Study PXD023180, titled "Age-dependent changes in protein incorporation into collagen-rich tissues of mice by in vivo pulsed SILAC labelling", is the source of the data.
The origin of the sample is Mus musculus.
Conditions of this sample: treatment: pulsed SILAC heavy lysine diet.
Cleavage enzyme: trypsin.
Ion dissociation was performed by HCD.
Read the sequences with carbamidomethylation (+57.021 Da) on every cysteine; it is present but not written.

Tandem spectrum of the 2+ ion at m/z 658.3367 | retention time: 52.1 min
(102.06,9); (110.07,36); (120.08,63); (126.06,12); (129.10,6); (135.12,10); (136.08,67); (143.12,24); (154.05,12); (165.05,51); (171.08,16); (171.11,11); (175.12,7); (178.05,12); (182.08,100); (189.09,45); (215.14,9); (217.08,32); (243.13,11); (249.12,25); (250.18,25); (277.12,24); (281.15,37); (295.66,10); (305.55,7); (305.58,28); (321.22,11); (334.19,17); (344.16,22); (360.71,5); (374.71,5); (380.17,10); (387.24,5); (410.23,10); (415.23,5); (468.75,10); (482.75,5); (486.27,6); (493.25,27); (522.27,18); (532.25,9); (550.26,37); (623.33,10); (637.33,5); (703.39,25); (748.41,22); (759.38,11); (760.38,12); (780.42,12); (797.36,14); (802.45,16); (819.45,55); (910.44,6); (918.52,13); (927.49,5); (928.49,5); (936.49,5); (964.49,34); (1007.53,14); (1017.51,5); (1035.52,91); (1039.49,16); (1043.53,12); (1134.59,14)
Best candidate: SEPVHPFGLAVY
Conf.: likely
Alternative assignments: none found
Precursor neutral mass: 1314.659 Da
Assigned peaks: y1 182.08, b10 1035.52, imm(Y) 136.08, imm(F) 120.08, a2 189.09, b5 550.26, y2 281.15, imm(H) 110.07, b9 964.49, b2 217.08, int. GL-CO 143.12, a5 522.27, int. PVH 334.19, b11 1134.59, a10 1007.53, int. GL 171.11, imm(E) 102.06, b5-H2O 532.25, int. PFGLA 486.27, int. PFGL 415.23, a9 936.49, b10-H2O 1017.51, b9++ 482.75